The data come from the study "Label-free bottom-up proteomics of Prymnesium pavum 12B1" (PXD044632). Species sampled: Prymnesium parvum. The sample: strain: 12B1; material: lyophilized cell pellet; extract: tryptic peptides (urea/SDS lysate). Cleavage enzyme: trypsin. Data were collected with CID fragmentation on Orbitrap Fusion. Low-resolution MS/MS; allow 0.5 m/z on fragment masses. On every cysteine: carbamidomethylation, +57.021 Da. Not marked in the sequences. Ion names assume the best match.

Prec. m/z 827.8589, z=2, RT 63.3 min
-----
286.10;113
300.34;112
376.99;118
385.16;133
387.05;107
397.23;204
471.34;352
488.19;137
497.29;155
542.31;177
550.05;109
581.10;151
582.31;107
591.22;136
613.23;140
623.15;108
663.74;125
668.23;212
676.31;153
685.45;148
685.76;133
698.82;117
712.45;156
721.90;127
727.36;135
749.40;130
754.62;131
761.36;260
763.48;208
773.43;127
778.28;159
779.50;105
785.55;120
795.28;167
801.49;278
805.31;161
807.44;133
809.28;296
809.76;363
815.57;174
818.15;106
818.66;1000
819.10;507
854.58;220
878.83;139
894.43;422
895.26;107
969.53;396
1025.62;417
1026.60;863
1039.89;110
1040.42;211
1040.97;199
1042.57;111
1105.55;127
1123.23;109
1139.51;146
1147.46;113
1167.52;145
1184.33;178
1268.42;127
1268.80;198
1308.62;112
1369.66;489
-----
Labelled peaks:
894.43 y8
497.29 y9++
1268.80 y11
1369.66 y12
685.45 y12++
286.10 b2
387.05 b3
761.36 b6
1308.62 b11
818.66 p-H2O++
895.26 y8 isotope
Best candidate: VWTCDVDSGQCSLK (0.99)
Mods: only the fixed ones; Precursor mass error: -5.7 ppm; Share of listed intensity explained: 24%; Source protein: Fibronectin type-III domain-containing protein (AB1Y20_005573, A0AB34J559); Species: Prymnesium parvum; Neutral mass: 1653.703 Da; Order not fixed by the main ion series: V1-W2, C4-D5, D7-C11, S12-K14